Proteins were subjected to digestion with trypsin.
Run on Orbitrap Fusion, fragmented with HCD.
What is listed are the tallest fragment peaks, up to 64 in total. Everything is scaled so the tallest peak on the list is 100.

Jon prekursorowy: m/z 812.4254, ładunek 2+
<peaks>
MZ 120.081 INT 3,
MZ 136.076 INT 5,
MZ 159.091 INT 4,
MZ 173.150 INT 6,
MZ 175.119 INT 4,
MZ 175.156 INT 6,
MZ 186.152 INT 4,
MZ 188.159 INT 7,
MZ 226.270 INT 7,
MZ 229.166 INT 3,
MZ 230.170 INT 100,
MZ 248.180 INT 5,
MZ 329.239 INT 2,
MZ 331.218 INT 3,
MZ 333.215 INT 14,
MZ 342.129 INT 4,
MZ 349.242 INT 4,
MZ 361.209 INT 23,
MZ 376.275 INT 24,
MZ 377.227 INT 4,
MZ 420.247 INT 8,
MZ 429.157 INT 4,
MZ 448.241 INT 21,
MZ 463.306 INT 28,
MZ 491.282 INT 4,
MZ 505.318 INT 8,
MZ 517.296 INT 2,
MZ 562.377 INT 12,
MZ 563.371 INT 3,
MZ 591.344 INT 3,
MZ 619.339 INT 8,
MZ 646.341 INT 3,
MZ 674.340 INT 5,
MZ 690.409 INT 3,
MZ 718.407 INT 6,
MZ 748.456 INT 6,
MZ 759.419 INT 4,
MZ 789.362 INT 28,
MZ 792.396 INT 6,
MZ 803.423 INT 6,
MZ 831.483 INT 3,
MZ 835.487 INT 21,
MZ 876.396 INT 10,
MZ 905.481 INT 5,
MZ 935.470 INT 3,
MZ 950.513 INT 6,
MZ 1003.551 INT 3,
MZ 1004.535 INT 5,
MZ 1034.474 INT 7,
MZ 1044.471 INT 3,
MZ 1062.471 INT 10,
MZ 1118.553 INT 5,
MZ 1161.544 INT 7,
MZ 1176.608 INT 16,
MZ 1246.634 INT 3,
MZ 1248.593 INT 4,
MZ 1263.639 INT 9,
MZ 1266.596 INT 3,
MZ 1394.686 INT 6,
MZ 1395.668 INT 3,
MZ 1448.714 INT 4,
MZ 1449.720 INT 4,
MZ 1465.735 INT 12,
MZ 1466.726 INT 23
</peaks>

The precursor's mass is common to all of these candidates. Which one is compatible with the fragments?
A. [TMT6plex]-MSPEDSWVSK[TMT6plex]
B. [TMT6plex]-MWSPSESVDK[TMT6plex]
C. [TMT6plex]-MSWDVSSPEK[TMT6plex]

Candidate A. Looking at matched b and y ions, we get 15 for A, 5 for B and 7 for C.

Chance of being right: 0.99
Labelled peaks: 230.170 [cleaved tag], 789.362 [b5], 463.306 [y2], 376.275 [y1], 361.209 [b1], 448.241 [b2], 835.487 [y5], 1176.608 [y8], 333.215 [a1], 562.377 [y3], 1062.471 [b7], 876.396 [b6], 1263.639 [y9], 420.247 [a2], 1034.474 [a7], 1161.544 [b8], 803.423 [p-H2O++], 748.456 [y4], 950.513 [y6], 674.340 [b4], 342.129 [internal-PED], 159.091 [W immonium], 646.341 [a4], 1044.471 [b7-H2O], 517.296 [a3]